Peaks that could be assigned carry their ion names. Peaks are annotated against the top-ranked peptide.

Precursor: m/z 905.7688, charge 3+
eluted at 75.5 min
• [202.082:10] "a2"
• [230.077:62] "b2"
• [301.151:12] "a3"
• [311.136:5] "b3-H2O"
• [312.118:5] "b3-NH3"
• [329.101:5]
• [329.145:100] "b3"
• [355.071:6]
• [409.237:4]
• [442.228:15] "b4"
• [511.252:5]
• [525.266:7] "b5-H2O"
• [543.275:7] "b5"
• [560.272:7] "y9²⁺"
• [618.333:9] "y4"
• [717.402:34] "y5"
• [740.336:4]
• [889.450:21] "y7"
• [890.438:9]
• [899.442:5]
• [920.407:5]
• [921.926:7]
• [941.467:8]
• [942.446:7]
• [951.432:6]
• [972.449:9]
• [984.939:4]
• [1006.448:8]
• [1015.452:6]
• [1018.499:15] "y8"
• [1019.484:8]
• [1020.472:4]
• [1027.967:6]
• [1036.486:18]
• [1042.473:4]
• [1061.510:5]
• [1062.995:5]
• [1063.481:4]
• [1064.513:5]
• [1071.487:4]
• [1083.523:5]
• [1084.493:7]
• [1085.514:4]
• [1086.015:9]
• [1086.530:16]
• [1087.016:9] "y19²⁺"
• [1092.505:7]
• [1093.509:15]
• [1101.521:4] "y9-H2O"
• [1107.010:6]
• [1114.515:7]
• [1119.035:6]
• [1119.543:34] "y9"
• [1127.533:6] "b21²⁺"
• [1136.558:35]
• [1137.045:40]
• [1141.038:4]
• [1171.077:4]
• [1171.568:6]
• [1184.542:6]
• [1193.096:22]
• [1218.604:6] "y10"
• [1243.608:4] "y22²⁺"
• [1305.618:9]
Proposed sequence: NDVITVQTPAFAESVTEGDVRWEK, carrying an aluminium ion in place of three protons (+23.958 Da) at an undetermined site (90%)
Measured neutral mass: 2714.285 Da

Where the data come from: Origin (species): Mus musculus. Enzymatic digestion was performed using trypsin. MS instrument: Q Exactive HF-X | fragmentation: HCD.